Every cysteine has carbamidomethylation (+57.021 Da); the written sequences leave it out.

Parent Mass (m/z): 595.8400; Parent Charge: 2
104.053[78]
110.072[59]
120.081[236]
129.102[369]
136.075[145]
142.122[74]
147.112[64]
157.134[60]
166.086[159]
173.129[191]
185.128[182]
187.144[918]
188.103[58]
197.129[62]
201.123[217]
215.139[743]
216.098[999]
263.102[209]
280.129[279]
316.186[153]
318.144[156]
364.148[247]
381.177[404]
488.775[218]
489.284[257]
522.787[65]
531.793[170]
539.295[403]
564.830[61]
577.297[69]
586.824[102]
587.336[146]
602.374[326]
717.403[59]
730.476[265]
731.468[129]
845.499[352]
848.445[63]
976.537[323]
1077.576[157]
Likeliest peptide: LTMDKLWRK [99%]
Bond coverage: 7 of 8
Protein: SUMO-activating enzyme subunit 2 (UBA2, Q9UBT2)
Residues: 267-275
Species: Homo sapiens
Order taken from the database: W7-R8
Peak labels:
104.053 Imm-M
129.102 y1-H2O
147.112 y1
187.144 a2
197.129 b2-H2O
215.139 b2
488.775 y7²⁺
489.284 y3
522.787 b8²⁺
539.295 y8²⁺
586.824 precursor-H2O²⁺
587.336 precursor-NH3²⁺
602.374 y4
730.476 y5
845.499 y6
976.537 y7
1077.576 y8

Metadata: The sample originates from Homo sapiens. Sample details: strain: SUP-B15; material: cells; extract: HLA class I bound peptides (immunoprecipitation); method: Q Exactive. Fragmentation was carried out by HCD.